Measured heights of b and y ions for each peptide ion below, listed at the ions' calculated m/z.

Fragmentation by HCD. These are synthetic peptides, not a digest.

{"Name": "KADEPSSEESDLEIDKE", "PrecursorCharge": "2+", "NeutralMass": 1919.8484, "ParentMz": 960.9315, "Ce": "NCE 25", "m_z": [148.060, 200.139, 276.155, 315.166, 391.182, 444.209, 504.266, 541.262, 588.239, 628.294, 633.309, 644.781, 709.302, 715.326, 739.331, 746.393, 765.844, 823.357, 844.368, 861.420, 887.405, 896.884, 948.452, 973.411, 1060.443, 1077.495, 1175.470, 1206.537, 1288.554, 1293.569, 1380.601, 1417.597, 1477.654, 1530.681, 1606.697, 1645.708, 1721.724, 1792.761], "int": [2, 14, 100, 55, 99, 96, 59, 5, 14, 11, 34, 13, 30, 9, 24, 54, 9, 9, 22, 10, 22, 22, 26, 30, 14, 18, 56, 8, 31, 10, 6, 57, 74, 52, 17, 50, 8, 7], "annotation": ["y1", "b2", "y2", "b3", "y3", "b4", "y4", "b5", "b11^2+", "b6", "y5", "b12^2+", "b13^2+", "b7", "y13^2+", "y6", "b14^2+", "b15^2+", "b8", "y7", "b16^2+", "y16^2+", "y8", "b9", "b10", "y9", "b11", "y10", "b12", "y11", "y12", "b13", "y13", "b14", "y14", "b15", "y15", "y16"]}

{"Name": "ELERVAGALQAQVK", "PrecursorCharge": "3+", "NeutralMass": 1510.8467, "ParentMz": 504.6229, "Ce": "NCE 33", "m_z": [147.113, 243.134, 246.181, 287.171, 343.713, 374.240, 378.206, 413.725, 445.277, 528.278, 570.846, 573.336, 627.346, 635.367, 686.420, 691.909, 698.383, 755.405, 757.457, 814.478, 826.442, 885.515, 939.526], "int": [21, 4, 27, 4, 12, 15, 2, 3, 92, 6, 9, 100, 8, 46, 40, 11, 7, 15, 7, 33, 45, 5, 9], "annotation": ["y1", "b2", "y2", "y5^2+", "y6^2+", "y3", "b7^2+", "b8^2+", "y4", "b4", "y11^2+", "y5", "b5", "y12^2+", "y6", "y13^2+", "b6", "b7", "y7", "y8", "b8", "y9", "b9"]}

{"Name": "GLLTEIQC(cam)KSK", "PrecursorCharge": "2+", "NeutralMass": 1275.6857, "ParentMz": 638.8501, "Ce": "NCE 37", "m_z": [147.113, 171.113, 234.145, 284.197, 362.240, 382.210, 385.245, 446.731, 497.255, 514.287, 522.270, 553.797, 610.339, 627.371, 650.329, 755.430, 763.413, 892.456, 993.503, 1106.587, 1130.587], "int": [22, 83, 32, 32, 31, 8, 15, 7, 32, 6, 75, 15, 2, 1, 51, 2, 79, 59, 100, 26, 3], "annotation": ["y1", "b2", "y2", "b3", "y3", "y6^2+", "b4", "y7^2+", "y8^2+", "b5", "y4", "y9^2+", "y10^2+", "b6", "y5", "b7", "y6", "y7", "y8", "y9", "b10"]}

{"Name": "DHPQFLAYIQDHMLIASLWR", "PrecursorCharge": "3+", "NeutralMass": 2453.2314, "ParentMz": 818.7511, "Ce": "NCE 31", "m_z": [175.119, 253.093, 350.146, 361.198, 474.282, 478.204, 561.314, 563.813, 607.304, 625.273, 632.352, 685.356, 733.347, 738.357, 741.898, 745.436, 798.867, 809.394, 823.430, 855.409, 858.520, 858.948, 915.490, 972.457, 989.024, 989.560, 1053.054, 1085.542, 1101.580, 1126.619, 1213.600, 1241.646, 1328.627, 1369.704, 1482.789, 1645.852, 1716.889], "int": [6, 100, 2, 2, 2, 4, 7, 6, 3, 5, 18, 3, 7, 4, 5, 17, 5, 7, 7, 4, 23, 9, 8, 8, 18, 32, 4, 5, 43, 12, 3, 9, 5, 9, 5, 3, 2], "annotation": ["y1", "b2", "b3", "y2", "y3", "b4", "y4", "y9^2+", "b10^2+", "b5", "y5", "y11^2+", "b12^2+", "b6", "y12^2+", "y6", "b13^2+", "b7", "y13^2+", "b14^2+", "y7", "y14^2+", "y15^2+", "b8", "y16^2+", "y8", "y17^2+", "b9", "y18^2+", "y9", "b10", "y10", "b11", "y11", "y12", "y13", "y14"]}

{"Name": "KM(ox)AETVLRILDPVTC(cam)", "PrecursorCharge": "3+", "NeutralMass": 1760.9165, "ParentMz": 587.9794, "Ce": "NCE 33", "m_z": [179.048, 276.138, 280.096, 473.263, 476.217, 529.805, 586.347, 643.860, 676.333, 692.387, 741.921, 792.445, 1286.714], "int": [99, 4, 100, 4, 3, 4, 9, 46, 1, 16, 21, 4, 2], "annotation": ["y1", "b2", "y2", "b8^2+", "y4", "b9^2+", "b10^2+", "y11^2+", "b6", "b12^2+", "b13^2+", "b14^2+", "y11"]}

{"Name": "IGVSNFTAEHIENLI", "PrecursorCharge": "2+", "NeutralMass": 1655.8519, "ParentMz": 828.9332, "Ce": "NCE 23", "m_z": [132.102, 171.113, 245.186, 270.181, 357.213, 359.229, 471.256, 488.271, 528.759, 585.301, 618.325, 649.822, 694.346, 706.844, 719.372, 738.414, 743.880, 763.386, 772.391, 790.409, 867.457, 919.452, 938.494, 1039.542, 1056.511, 1169.595, 1186.610, 1298.638, 1300.653, 1387.685, 1412.680, 1543.775], "int": [2, 4, 11, 8, 4, 10, 5, 5, 2, 3, 7, 9, 4, 94, 4, 8, 4, 100, 8, 3, 7, 3, 13, 20, 7, 10, 8, 14, 8, 12, 7, 2], "annotation": ["y1", "b2", "y2", "b3", "b4", "y3", "b5", "y4", "b10^2+", "b11^2+", "b6", "b12^2+", "y12^2+", "b13^2+", "b7", "y6", "y13^2+", "b14^2+", "y14^2+", "b8", "y7", "b9", "y8", "y9", "b10", "b11", "y10", "b12", "y11", "y12", "b13", "y14"]}

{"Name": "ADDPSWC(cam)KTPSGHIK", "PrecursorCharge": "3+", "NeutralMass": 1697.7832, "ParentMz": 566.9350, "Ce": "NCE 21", "m_z": [147.113, 187.071, 302.098, 319.685, 370.208, 399.151, 434.256, 514.271, 531.221, 541.309, 607.311, 638.362, 650.827, 672.262, 699.353, 720.304, 739.410, 756.867, 776.846, 814.380, 832.293, 960.388, 1061.436], "int": [2, 29, 30, 10, 2, 1, 2, 6, 13, 2, 5, 29, 8, 2, 100, 2, 3, 77, 2, 24, 2, 1, 3], "annotation": ["y1", "b2", "b3", "y6^2+", "y7^2+", "b4", "y8^2+", "y9^2+", "b9^2+", "y5", "y10^2+", "y6", "y11^2+", "b6", "y12^2+", "b13^2+", "y7", "y13^2+", "b14^2+", "y14^2+", "b7", "b8", "b9"]}

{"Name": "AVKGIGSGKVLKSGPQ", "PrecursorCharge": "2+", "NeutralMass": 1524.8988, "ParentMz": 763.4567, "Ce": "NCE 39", "m_z": [147.076, 171.113, 244.129, 299.208, 301.151, 356.229, 388.183, 469.313, 516.278, 529.304, 585.846, 613.385, 614.356, 629.362, 678.404, 728.430, 798.483, 856.525, 897.552, 913.547, 1000.579, 1010.636, 1057.600, 1170.684, 1227.706, 1355.801], "int": [20, 16, 100, 16, 29, 51, 13, 8, 44, 3, 1, 5, 7, 29, 16, 13, 5, 4, 2, 8, 5, 4, 22, 4, 11, 4], "annotation": ["y1", "b2", "y2", "b3", "y3", "b4", "y4", "b5", "y5", "y11^2+", "y12^2+", "b13^2+", "y13^2+", "y6", "y14^2+", "y7", "b9", "y8", "b10", "y9", "y10", "b11", "y11", "y12", "y13", "y14"]}